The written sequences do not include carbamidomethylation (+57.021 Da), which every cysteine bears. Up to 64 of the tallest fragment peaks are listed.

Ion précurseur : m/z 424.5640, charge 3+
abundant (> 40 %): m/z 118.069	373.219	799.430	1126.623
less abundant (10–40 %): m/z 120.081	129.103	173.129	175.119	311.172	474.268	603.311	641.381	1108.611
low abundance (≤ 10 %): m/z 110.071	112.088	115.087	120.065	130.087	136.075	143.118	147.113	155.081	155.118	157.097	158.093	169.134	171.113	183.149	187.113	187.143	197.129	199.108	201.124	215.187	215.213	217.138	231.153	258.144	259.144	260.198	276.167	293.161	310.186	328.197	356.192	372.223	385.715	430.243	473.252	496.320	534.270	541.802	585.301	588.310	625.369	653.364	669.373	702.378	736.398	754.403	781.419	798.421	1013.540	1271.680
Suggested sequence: NGPGM[+15.9949]LVLTPTR
Confidence: very low, 35%
Also possible: NGP[+15.9949]GMLVLTPTR - very low, 20%
Positional isomers that this scan does not fully resolve.
Neutral mass: 1270.670 Da
Labelled peaks (top candidate): y3 373.219, y4 474.268, y1 175.119, y3-NH3 356.192, y3++ 187.113, y2 276.167, b8 798.421, parent 1271.680, y10-H2O++ 541.802, y1-NH3 158.093, Imm-R-NH3 112.088

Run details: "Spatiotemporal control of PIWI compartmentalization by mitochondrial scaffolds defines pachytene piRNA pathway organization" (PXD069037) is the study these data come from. Origin (species): Mus musculus. The sample: material: testis; genotype: wild type; time: adult; extract: immunoprecipitate. Enzyme: trypsin. Spectra were acquired on Q Exactive. Processing: isotope clusters collapsed and converted to charge 1; other peaks left as measured.